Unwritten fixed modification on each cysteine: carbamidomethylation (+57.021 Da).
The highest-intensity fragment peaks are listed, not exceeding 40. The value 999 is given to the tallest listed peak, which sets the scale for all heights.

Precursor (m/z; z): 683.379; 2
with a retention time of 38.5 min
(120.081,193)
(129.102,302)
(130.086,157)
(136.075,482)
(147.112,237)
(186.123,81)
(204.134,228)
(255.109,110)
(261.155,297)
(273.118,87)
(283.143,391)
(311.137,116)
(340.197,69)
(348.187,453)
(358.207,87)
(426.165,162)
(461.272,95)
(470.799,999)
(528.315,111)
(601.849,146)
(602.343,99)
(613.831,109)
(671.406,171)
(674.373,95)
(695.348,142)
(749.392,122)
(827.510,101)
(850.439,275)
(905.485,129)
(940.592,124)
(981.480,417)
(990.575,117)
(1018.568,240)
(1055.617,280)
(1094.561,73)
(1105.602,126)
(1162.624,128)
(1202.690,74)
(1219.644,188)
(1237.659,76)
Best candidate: YFDIRPIISGGK - very strong, 99%
Modifications: none | Elemental formula: C64H100N16O17 | Intensity explained: 81%
Identified fragments: 147.112 y1+ | 204.134 y2+ | 261.155 y3+ | 348.187 y4+ | 461.272 y5+ | 671.406 y7+ | 827.510 y8+ | 940.592 y9+ | 470.799 y9++ | 1055.617 y10+ | 528.315 y10++ | 1202.690 y11+ | 601.849 y11++ | 311.137 b2+ | 426.165 b3+ | 695.348 b5+ | 905.485 b7+ | 1018.568 b8+ | 1105.602 b9+ | 1162.624 b10+ | 1219.644 b11+ | 129.102 y1-H2O+ | 130.086 y1-NH3+ | 186.123 y2-H2O+ | 283.143 a2+ | 990.575 a8+ | 674.373 prec-H2O++ | 120.081 imm. F | 136.075 imm. Y
Likely also present: AGGSIMTFDQLAR/2 at m/z 683.84, with 273.118 b4+ | 749.392 y6+ | 850.439 y7+ | 981.480 y8+ | 1094.561 y9+

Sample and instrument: The analysed material came from Nezara viridula. Experimental condition: material: salivary glands; sex and stage: mature female; extract: soluble protein extract, trypsin digest. Peptides were generated by digestion with trypsin. MS instrument: Q Exactive Plus.